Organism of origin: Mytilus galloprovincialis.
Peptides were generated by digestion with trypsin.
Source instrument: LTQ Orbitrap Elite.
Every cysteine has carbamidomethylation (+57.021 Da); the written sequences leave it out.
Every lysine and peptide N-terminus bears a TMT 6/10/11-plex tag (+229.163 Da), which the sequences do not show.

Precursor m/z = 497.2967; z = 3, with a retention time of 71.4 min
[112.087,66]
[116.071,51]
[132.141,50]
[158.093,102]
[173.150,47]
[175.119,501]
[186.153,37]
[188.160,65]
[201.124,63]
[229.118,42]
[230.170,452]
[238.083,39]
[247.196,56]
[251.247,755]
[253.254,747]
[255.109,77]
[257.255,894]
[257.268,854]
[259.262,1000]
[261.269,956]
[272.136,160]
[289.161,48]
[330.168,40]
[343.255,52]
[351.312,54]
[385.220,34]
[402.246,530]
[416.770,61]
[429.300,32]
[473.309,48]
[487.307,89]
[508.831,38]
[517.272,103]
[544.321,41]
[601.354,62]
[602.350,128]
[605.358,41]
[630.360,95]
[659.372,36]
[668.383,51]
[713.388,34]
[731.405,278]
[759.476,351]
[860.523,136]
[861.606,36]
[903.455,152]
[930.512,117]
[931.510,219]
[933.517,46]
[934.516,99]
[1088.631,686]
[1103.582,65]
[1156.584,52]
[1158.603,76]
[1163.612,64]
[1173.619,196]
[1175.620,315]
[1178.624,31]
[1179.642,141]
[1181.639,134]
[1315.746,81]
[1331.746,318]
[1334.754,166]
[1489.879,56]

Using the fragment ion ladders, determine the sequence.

For precursor m/z 497.2967 and charge 3+: neutral mass 1488.868 Da.

y series | from C-terminus | start H2O + H+ (19.018):
y1 175.119: +156.101 = R
y2 289.161: +114.042 = N
y3 402.246: +113.085 = L/I
y4 517.272: +115.026 = D
y5 630.360: +113.088 = L/I
y6 731.405: +101.045 = T
y8 903.455: +172.050 = maybe D + G; order not shown
Delta mass, final y ion to intact peptide (MH+): 586.42 = K(+229.16) with the terminal +229.16

b ladder from the N-terminus, baseline proton = 1.007:
b? 759.476: +758.469 = a gap that this step does not resolve
b? 860.523: +101.047 = T
b? 1088.631: +228.108 = maybe D + L/I, or E + V, or M + P; order not shown
b? 1315.746: +227.115 = maybe L/I + N, or Q + V; order not shown
From the final b ion to the full peptide (MH+, water subtracted): 156.12 = R

What the steps support is K<gap 172.050>TLDLNR; they leave the rest open. I and L are not distinguished.

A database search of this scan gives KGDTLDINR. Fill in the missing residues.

172.050 Da is GD, whose residues add up to 172.048.
Total: 1488.867 Da calculated, 1488.868 Da from the precursor.

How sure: 99%
Explained peaks:
112.087 → immonium R-NH3
158.093 → y1-NH3
175.119 → y1
230.170 → cleaved tag
272.136 → y2-NH3
289.161 → y2
330.168 → int(DTL)
385.220 → y3-NH3
402.246 → y3
487.307 → b5²⁺
517.272 → y4
630.360 → y5
713.388 → y6-H2O
731.405 → y6
759.476 → b3
860.523 → b4
903.455 → y8
1088.631 → b6
1315.746 → b8
1489.879 → precursor